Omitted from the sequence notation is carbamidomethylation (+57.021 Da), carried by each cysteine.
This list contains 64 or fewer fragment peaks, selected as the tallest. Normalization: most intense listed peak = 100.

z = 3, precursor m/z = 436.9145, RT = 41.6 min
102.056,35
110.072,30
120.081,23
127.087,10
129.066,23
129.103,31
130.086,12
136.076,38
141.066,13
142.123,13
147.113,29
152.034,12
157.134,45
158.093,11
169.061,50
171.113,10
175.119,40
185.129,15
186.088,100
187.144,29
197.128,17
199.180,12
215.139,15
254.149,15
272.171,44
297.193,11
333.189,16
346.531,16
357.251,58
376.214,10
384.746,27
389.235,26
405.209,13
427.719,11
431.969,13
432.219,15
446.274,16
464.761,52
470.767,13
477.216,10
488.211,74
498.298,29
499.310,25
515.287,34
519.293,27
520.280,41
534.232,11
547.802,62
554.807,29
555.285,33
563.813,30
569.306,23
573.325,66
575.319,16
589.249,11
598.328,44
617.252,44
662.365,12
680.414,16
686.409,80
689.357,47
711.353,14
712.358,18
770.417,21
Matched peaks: 175.119 is y1 +R, 272.171 is y2 +P, 555.285 is y5 +GPE, 770.417 is y7 +SK, 470.767 is y9++ +GL, 346.531 is y10+++ +P, 547.802 is y11++ +G, 598.328 is y12++ +T, 215.139 is b2 +LT, 519.293 is b11++, 158.093 is y1-NH3, 333.189 is y6-H2O++, 197.128 is b2-H2O, 254.149 is b3-H2O, 187.144 is a2, 102.056 is immonium E
Call: LTGPGLSKGPEPR - 99%
Molecular formula: C57H97N17O18; Calculated monoisotopic mass: 1307.7197 Da; Error: +1.5 ppm; Bonds covered: 8 of 12; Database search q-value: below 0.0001; Protein match: Marginal zone B- and B1-cell-specific protein (Mzb1, Q9D8I1); Protein positions: 112-124; Organism: Mus musculus; Residues whose order the peaks leave open: G5-L6, S7-K8, G9-E11

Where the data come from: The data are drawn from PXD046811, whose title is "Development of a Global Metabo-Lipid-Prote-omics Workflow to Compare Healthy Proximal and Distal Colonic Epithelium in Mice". The sample comes from Mus musculus. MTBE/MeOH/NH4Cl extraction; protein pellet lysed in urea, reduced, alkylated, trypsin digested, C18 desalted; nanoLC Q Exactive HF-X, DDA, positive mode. Conditions of this sample: genotype: wild type; health: healthy. The proteins were cleaved with trypsin. Spectra were recorded on Q Exactive HF-X using HCD fragmentation.